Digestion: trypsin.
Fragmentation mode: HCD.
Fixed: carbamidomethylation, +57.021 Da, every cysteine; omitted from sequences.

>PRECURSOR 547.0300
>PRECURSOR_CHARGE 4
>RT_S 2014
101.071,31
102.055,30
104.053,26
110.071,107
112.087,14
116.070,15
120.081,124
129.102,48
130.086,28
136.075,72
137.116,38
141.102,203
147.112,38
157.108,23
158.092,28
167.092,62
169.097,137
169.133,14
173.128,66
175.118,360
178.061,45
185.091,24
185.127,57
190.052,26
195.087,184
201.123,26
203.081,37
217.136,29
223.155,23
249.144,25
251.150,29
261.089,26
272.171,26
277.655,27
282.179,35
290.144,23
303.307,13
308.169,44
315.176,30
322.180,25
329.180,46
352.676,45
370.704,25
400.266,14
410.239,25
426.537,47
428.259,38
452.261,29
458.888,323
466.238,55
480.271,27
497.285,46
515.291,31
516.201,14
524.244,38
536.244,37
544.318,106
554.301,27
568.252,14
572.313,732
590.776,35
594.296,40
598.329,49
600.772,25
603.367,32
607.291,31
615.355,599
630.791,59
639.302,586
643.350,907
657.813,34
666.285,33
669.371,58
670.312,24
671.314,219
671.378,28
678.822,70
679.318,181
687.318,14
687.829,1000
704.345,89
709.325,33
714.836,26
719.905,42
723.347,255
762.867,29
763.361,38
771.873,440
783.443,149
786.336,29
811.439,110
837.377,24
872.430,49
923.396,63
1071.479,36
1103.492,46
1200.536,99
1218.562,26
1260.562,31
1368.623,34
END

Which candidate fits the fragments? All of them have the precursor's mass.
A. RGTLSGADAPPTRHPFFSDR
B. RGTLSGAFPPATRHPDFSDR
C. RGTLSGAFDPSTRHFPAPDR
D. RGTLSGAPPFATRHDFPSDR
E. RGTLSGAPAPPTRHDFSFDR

Answer: E

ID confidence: fairly high
Marked peaks: Imm-H at 110.071 | Imm-R-NH3 at 112.087 | Imm-F at 120.081 | int. AP-CO at 141.102 | y(1)-H2O at 157.108 | b(3)^2 at 158.092 | int. AP at 169.097 | int. LS-CO at 173.128 | y(1) at 175.118 | int. LS at 201.123 | b(5)-H2O^2 at 249.144 | b(6)-H2O^2 at 277.655 | y(2) at 290.144 | b(3) at 315.176 | b(7)^2 at 322.180 | int. LSGA at 329.180 | b(8)^2 at 370.704 | a(4) at 400.266 | y(10)^3 at 426.537 | b(4) at 428.259 | int. PPTR at 452.261 | y(11)^3 at 458.888 | b(5)-H2O at 497.285 | b(5) at 515.291 | y(4) at 524.244 | a(6) at 544.318 | b(6)-H2O at 554.301 | b(6) at 572.313 | y(9)^2 at 590.776 | int. PTRHD at 607.291 | a(7) at 615.355 | y(10)-NH3^2 at 630.791 | y(10)^2 at 639.302 | b(7) at 643.350 | y(5) at 671.314 | y(11)-H2O^2 at 678.822 | y(11)-NH3^2 at 679.318 | y(11)^2 at 687.829 | int. PPTRHD at 704.345 | y(12)-NH3^2 at 714.836 | y(12)^2 at 723.347 | y(13)-H2O^2 at 762.867 | y(13)-NH3^2 at 763.361 | y(13)^2 at 771.873 | a(9) at 783.443 | y(6) at 786.336 | b(9) at 811.439 | y(7) at 923.396 | y(10)-NH3 at 1260.562